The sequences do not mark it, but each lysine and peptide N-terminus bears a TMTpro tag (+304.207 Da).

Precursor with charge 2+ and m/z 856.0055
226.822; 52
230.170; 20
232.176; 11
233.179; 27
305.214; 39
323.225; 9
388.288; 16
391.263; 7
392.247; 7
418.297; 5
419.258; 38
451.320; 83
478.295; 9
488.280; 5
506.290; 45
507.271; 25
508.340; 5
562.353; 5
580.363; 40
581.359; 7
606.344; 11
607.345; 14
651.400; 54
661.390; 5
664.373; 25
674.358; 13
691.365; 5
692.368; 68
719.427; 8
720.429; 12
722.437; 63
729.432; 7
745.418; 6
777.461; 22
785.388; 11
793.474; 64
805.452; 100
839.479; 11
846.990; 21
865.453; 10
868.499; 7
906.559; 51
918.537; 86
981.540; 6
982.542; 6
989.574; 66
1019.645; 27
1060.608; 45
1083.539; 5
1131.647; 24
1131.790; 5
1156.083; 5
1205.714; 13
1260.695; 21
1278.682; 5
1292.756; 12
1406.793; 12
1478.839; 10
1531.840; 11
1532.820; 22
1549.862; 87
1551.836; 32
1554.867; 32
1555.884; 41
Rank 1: NSWLLAAAEK
Assignment confidence: 99%
Molecular formula: C66[13C]14H129N15[15N]4O21
Calculated mass: 1709.9962 Da
Error: +0.2 ppm
Matched intensity: 63%
Source protein: Dys protein (dys, Q6MKN9)
Precursor neutral mass: 1709.996 Da
Order taken from the database: none
Assignments: cleaved tag = 305.214 | a1 = 391.263 | b1 = 419.258 | y1 = 451.320 | a2 = 478.295 | b2-H2O = 488.280 | b2 = 506.290 | y2-H2O = 562.353 | y2 = 580.363 | y3 = 651.400 | a3 = 664.373 | b3-H2O = 674.358 | b3 = 692.368 | y4 = 722.437 | a4 = 777.461 | y5 = 793.474 | b4 = 805.452 | y6 = 906.559 | b5 = 918.537 | b6 = 989.574 | y7 = 1019.645 | b7 = 1060.608 | b8 = 1131.647 | y8 = 1205.714 | b9 = 1260.695 | y9 = 1292.756

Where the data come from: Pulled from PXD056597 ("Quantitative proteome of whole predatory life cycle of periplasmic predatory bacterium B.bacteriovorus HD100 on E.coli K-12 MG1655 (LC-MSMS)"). Sample: Bdellovibrio bacteriovorus HD100. Conditions of this sample: strain: HD100 and K-12 MG1655; material: cell pellet; genotype: wild type; medium: Ca/HEPES buffer. Proteins were digested with trypsin. MS/MS acquired on Orbitrap Fusion Lumos.